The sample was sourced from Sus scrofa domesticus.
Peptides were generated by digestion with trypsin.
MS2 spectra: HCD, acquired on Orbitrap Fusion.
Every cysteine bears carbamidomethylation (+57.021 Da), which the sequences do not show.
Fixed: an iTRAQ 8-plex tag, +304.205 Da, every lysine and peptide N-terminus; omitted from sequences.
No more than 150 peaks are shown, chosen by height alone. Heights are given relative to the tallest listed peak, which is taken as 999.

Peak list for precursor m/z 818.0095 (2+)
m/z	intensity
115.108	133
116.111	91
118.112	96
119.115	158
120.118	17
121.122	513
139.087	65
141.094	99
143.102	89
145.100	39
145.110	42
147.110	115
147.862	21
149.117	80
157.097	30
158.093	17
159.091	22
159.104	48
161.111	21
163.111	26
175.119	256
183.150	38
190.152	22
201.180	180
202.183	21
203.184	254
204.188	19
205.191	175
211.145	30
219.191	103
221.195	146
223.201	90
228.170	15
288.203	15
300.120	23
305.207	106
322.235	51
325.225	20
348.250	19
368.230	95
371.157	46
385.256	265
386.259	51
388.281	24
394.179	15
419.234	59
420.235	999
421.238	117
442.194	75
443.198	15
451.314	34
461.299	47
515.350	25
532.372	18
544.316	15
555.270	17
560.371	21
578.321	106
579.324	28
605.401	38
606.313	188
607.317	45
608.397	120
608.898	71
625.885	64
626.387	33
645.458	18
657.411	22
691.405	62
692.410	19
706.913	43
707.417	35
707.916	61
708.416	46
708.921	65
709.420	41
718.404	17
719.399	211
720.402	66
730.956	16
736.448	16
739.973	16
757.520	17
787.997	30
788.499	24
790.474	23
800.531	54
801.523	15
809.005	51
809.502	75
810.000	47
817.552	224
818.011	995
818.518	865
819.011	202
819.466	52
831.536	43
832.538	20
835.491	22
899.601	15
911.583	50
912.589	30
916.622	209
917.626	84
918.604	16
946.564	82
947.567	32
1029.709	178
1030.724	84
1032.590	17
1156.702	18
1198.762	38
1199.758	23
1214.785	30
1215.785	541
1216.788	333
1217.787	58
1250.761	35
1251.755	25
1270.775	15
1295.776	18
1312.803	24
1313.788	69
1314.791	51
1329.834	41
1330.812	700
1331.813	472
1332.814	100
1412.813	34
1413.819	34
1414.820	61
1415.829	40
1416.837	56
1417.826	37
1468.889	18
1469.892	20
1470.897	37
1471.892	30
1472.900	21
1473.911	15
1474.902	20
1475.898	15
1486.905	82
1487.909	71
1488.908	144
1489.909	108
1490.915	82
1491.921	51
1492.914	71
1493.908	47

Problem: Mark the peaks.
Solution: y1 +R = 175.119; y2 +I = 288.203; y3 +P = 385.256; y5 +VK = 916.622; y6 +L = 1029.709; y6 2+ = 515.350; y7 +W = 1215.785; y7 2+ = 608.397; b1 +D = 420.235; b2 +W = 606.313; b3 +L = 719.399; b5 +VK = 1250.761; b5 2+ = 625.885; b7 2+ +PI = 730.956; y1-NH3 = 158.093; y3-NH3 = 368.230; y4-NH3 = 800.531; y5-NH3 = 899.601; y7-NH3 = 1198.762; b6-H2O = 1329.834; b6-NH3 = 1330.812; a2 = 578.321; a3 = 691.405; parent-H2O 2+ = 809.005; parent-NH3 2+ = 809.502; parent 2+ = 818.011; internal-PI-CO = 183.150; internal-PI = 211.145; internal-VK = 532.372; internal-LVK = 645.458; internal-WLVK = 831.536; imm. W = 159.091; reporter ion = 115.108; reporter ion = 116.111; reporter ion = 118.112; reporter ion = 119.115; reporter ion = 120.118; reporter ion = 121.122; y3 isotope = 386.259; b1 isotope = 421.238; a2 isotope = 579.324; b2 isotope = 607.317; y7 2+ isotope = 608.898; b5 2+ isotope = 626.387; a3 isotope = 692.410; b3 isotope = 720.402; parent-NH3 2+ isotope = 810.000; parent 2+ isotope = 818.518; internal-WLVK isotope = 832.538; y5 isotope = 917.626; y7-NH3 isotope = 1199.758; y7 isotope = 1216.788; y7 2nd isotope = 1217.787; b5 isotope = 1251.755; b6-NH3 isotope = 1331.813; b6-NH3 2nd isotope = 1332.814

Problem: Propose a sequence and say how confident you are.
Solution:
  DWLVKPIR (0.90)

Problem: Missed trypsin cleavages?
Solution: No, none.

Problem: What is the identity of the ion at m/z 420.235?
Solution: m/z 420.235 = b1; the first residue (D), charge 1+.